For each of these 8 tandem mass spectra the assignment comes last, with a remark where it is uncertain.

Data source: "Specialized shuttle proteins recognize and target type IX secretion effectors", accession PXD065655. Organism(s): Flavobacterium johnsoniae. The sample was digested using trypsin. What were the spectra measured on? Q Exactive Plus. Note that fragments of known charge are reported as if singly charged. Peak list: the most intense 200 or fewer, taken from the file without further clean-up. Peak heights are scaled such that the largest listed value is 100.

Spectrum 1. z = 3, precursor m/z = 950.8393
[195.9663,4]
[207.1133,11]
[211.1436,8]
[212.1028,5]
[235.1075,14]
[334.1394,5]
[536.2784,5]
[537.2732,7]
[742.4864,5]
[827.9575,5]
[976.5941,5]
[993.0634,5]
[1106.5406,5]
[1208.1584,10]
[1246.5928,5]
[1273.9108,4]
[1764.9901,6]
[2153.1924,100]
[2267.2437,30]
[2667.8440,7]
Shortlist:
1. AYTTFNPATLVQNWN(+0.98)RPILIFQGGK [less likely, 15%]
2. AYTTFNPATLVQNWNRPILIFQ(+0.98)GGK [less likely, 15%]
3. AYTTFNPATLVQN(+0.98)WNRPILIFQGGK [less likely, 15%]
4. AYTTFNPATLVQ(+0.98)NWNRPILIFQGGK [less likely, 5%]
Precursor neutral mass: 2849.496 Da
Fragment assignments for the leading candidate: 207.1133 a_2 | 211.1436 int. PI | 212.1028 int. NP | 235.1075 b_2 | 536.2784 y_5 | 993.0634 y_17^2 | 2153.1924 y_19 | 2267.2437 y_20

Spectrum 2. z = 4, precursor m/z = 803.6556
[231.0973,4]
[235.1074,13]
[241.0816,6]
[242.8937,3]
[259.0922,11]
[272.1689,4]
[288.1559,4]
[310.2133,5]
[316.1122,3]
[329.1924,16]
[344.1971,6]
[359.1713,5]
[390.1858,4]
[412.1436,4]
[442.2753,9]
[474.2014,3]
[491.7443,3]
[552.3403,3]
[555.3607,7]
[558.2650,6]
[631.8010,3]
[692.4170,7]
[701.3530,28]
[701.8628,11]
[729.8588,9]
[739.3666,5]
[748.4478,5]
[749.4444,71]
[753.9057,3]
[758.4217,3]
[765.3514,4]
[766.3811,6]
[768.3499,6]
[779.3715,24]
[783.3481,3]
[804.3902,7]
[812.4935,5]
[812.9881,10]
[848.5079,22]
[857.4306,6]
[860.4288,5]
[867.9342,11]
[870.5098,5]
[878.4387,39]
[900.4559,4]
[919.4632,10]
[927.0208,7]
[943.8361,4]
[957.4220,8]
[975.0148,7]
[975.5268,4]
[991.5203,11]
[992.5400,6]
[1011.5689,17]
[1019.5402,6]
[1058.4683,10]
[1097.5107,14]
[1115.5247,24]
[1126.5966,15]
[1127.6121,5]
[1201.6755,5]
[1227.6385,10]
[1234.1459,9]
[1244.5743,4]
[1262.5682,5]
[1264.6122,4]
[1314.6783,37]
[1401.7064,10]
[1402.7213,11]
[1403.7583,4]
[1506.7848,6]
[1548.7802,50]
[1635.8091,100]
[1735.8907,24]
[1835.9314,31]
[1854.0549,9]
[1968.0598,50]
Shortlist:
1. EELGKDNITDFLTVSFSSTDYVGHLLGPR at M+1 [almost certain, 99%]
PTMs: none; Cleavages seen: 19 of 28; From protein: Predicted pyrophosphatase or phosphodiesterase, AlkP superfamily (SAMN05444388_102662, A0A1M5JRF8); Precursor neutral mass: 3210.593 Da (M+1 peak)
Fragment assignments: 231.0973 a_2 | 235.1074 int. SF | 241.0816 b_2-H2O | 259.0922 b_2 | 272.1689 y_2 | 288.1559 int. TVS | 329.1924 y_3 | 442.2753 y_4 | 491.7443 b_9-H2O^2 | 555.3607 y_5 | 558.2650 b_10^2 | 631.8010 b_11^2 | 692.4170 y_6 | 701.3530 y_13^2 | 729.8588 b_13-H2O^2 | 749.4444 y_7 | 766.3811 y_14-NH3^2 | 768.3499 b_7-H2O | 848.5079 y_8 | 867.9342 y_16^2 | 975.0148 y_18^2 | 1011.5689 y_9 | 1097.5107 b_10-H2O | 1115.5247 b_10 | 1126.5966 y_10 | 1227.6385 y_11 | 1244.5743 b_11-H2O | 1314.6783 y_12 | 1401.7064 y_13 | 1402.7213 y_13 iso1 | 1548.7802 y_14 | 1635.8091 y_15 | 1835.9314 y_17

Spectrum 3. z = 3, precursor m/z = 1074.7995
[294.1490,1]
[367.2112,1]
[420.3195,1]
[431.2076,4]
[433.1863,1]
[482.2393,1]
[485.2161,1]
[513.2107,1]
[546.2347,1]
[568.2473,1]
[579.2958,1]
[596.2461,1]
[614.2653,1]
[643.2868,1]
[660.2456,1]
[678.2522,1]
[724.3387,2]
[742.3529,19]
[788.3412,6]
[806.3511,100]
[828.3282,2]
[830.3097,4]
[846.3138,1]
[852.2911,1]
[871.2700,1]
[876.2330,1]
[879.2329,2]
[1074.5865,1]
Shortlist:
1. GNIFTEYNSNNEDLESWYGNSVFFNVY [about even, 40%]
Precursor neutral mass: 3221.377 Da
Fragment assignments: -

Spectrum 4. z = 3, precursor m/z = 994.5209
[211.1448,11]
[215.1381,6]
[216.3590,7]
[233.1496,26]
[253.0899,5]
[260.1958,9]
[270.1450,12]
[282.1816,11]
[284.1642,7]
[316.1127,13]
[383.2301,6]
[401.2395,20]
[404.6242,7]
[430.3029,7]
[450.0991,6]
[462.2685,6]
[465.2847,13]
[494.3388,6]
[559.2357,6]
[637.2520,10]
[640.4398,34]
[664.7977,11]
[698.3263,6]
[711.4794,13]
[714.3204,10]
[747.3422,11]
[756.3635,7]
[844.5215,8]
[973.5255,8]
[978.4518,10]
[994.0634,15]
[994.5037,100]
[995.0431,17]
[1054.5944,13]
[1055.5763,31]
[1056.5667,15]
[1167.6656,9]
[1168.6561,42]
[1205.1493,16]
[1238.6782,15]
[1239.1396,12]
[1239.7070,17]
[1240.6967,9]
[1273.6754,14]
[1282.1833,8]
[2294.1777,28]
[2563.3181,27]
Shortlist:
1. GNNPAEANINAFDVTTLAIN(+0.98)NDAPIAVIK [about even, 50%]
2. GNNPAEANINAFDVTTLAINN(+0.98)DAPIAVIK [about even, 40%]
From protein: Ankyrin (Fjoh_4067, A5FCJ6); Precursor neutral mass: 2980.541 Da
Fragment assignments for the leading candidate: 260.1958 y_2 | 282.1816 int. API | 430.3029 y_4 | 462.2685 y_9-NH3^2 | 637.2520 b_7-NH3 | 640.4398 y_6 | 711.4794 y_7 | 1055.5763 y_10 | 1168.6561 y_11 | 1239.7070 y_12

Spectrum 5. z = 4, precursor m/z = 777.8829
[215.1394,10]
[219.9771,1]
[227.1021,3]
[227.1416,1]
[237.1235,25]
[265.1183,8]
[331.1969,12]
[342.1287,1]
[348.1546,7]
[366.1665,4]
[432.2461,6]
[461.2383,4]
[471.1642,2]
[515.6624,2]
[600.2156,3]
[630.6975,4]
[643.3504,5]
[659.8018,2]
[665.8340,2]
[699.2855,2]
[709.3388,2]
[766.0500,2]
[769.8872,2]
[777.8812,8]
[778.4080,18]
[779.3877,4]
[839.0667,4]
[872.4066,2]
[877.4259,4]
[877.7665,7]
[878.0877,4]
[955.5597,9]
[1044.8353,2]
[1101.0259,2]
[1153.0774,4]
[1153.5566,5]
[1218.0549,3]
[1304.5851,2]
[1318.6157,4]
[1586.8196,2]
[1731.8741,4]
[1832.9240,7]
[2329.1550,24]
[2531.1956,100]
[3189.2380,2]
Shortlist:
1. TYTIVPEDEEVTVSKVN(+0.98)EKDDNAVTPSK [about even, 50%]
2. TYTIVPEDEEVTVSKVNEKDDN(+0.98)AVTPSK [less likely, 35%]
From protein: Outer membrane lipoprotein-sorting protein (SAMN05444388_106153, A0A1M5Q2X5); Precursor neutral mass: 3107.502 Da
Fragment assignments for the leading candidate: 215.1394 int. TI | 227.1021 int. PE | 237.1235 a_2 | 265.1183 b_2 | 331.1969 y_3 | 342.1287 int. PED | 348.1546 b_3-H2O | 366.1665 b_3 | 432.2461 y_4 | 461.2383 b_4-H2O | 600.2156 int. PEDEE | 659.8018 y_12^2 | 699.2855 int. PEDEEV | 709.3388 y_13^2 | 777.8812 parent^4 | 877.4259 y_24^3 | 877.7665 y_24^3 iso1 | 1318.6157 y_12 | 1731.8741 y_16 | 1832.9240 y_17 | 2531.1956 y_23

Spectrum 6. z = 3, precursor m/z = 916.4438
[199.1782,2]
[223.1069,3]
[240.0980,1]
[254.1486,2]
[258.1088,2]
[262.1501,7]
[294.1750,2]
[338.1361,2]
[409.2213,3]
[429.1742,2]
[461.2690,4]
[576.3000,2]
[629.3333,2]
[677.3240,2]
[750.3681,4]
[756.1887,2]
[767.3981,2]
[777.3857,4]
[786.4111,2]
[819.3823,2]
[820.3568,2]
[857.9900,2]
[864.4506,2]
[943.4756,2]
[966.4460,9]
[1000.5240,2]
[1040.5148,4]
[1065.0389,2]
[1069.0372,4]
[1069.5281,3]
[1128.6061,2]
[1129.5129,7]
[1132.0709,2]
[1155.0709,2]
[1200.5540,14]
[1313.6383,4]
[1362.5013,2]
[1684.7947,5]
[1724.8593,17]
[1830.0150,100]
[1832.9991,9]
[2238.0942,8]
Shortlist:
1. TSSYATGPANLGNSLIAYFNEN(+0.98)DAKK [highly likely, 85%]
PTMs: deamidation on N22; Cleavages seen: 12 of 25; From protein: Dipeptidyl-peptidase (Fjoh_0416, A5FMW8); Precursor neutral mass: 2746.310 Da
Fragment assignments: 258.1088 b_3-H2O | 338.1361 int. SSY | 461.2690 y_4 | 576.3000 y_5 | 819.3823 y_7 | 966.4460 y_8 | 1040.5148 y_19^2 | 1069.0372 y_20^2 | 1129.5129 y_9 | 1155.0709 y_22^2 | 1200.5540 y_10 | 1313.6383 y_11 | 1684.7947 y_15 | 2238.0942 y_21

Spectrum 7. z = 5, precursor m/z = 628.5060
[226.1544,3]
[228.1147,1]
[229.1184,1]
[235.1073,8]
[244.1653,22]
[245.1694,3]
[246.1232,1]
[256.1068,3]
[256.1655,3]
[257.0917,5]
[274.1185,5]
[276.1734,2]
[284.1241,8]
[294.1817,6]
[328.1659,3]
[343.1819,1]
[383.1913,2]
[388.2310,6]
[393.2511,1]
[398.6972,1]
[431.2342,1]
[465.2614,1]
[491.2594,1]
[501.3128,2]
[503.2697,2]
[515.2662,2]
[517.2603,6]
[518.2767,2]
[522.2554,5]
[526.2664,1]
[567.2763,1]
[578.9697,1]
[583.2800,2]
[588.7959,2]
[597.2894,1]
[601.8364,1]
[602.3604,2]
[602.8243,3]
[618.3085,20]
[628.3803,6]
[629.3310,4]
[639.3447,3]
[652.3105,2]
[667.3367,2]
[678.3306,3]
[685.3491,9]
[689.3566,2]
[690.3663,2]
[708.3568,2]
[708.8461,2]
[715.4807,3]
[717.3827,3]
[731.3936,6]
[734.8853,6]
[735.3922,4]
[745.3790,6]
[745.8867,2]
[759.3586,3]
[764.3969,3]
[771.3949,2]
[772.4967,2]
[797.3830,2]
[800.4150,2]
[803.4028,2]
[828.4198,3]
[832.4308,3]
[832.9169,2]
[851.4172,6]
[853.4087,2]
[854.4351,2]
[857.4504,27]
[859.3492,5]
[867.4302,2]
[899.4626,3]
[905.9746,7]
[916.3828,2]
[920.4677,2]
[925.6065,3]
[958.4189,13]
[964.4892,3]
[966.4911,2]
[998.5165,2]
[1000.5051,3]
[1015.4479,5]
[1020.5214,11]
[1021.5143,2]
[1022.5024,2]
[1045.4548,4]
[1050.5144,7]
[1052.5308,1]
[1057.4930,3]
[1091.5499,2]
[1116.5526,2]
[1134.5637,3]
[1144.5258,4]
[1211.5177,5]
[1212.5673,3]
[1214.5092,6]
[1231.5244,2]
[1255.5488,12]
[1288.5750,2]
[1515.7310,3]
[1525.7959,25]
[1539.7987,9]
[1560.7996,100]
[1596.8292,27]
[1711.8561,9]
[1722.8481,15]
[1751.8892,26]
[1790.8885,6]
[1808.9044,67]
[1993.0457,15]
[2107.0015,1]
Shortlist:
1. WSVSGDREDAAGVPDAPSHFQH(+57.02)TAGLVFK [less likely, 35%]
Precursor neutral mass: 3137.494 Da
Fragment assignments: 246.1232 a_2 | 256.1068 b_2-H2O | 274.1185 b_2 | 284.1241 int. PDA | 294.1817 y_2 | 383.1913 int. VPDA | 393.2511 y_3 | 465.2614 y_8^2 | 602.8243 y_10^2 | 1214.5092 b_12-NH3 | 1231.5244 b_12 | 1288.5750 b_24^2 | 1525.7959 y_13 | 1596.8292 y_14 | 1711.8561 y_15 | 1790.8885 y_16-H2O | 1808.9044 y_16

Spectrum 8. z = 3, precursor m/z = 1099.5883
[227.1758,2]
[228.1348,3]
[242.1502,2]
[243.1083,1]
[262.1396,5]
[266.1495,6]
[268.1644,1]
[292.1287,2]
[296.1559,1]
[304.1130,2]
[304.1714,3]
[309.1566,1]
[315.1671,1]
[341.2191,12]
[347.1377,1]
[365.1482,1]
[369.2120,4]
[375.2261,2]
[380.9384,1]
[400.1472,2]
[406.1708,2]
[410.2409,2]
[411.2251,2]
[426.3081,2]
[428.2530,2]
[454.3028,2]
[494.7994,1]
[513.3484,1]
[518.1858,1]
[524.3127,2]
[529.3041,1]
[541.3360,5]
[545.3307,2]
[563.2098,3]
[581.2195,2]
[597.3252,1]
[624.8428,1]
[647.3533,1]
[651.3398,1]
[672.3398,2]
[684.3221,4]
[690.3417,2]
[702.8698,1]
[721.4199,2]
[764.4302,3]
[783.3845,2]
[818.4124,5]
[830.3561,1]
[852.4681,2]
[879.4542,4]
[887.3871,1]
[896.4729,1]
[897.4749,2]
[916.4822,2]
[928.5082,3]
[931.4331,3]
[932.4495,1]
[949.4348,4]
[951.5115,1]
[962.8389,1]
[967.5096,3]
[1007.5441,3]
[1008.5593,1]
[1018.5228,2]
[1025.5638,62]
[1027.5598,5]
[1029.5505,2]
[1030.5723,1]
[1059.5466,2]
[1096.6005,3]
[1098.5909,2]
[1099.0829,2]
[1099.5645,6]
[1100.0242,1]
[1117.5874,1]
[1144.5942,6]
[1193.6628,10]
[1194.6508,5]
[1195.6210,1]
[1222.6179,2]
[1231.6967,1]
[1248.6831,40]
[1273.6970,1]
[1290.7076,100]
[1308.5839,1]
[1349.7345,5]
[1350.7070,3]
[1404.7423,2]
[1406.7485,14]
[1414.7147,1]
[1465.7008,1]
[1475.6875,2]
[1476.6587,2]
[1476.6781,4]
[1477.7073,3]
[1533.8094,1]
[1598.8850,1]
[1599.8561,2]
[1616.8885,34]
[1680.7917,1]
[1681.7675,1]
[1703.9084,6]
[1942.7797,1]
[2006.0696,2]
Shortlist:
1. LLNISPASGTYIQLQYQNPPAPPTGQGLIDK at M+2 [almost certain, 98%]
PTMs: none; Cleavages seen: 14 of 30; From protein: Uncharacterized protein (SAMN05444388_104162, A0A1M5MFV1); Precursor neutral mass: 3295.743 Da (M+2 peak)
Fragment assignments: 227.1758 b_2 | 228.1348 int. LN | 242.1502 int. IQ | 243.1083 int. QN | 262.1396 y_2 | 266.1495 int. PPA | 292.1287 int. QY | 309.1566 int. NPP | 315.1671 int. NIS | 341.2191 b_3 | 369.2120 int. ISPA | 375.2261 y_3 | 406.1708 int. YQN | 426.3081 a_4 | 428.2530 int. LNIS | 454.3028 b_4 | 524.3127 b_5-NH3 | 541.3360 b_5 | 545.3307 y_5 | 597.3252 y_12^2 | 928.5082 y_9 | 1007.5441 y_10-H2O | 1025.5638 y_10 | 1096.6005 y_11 | 1117.5874 b_11 | 1193.6628 y_12 | 1290.7076 y_13 | 1404.7423 y_14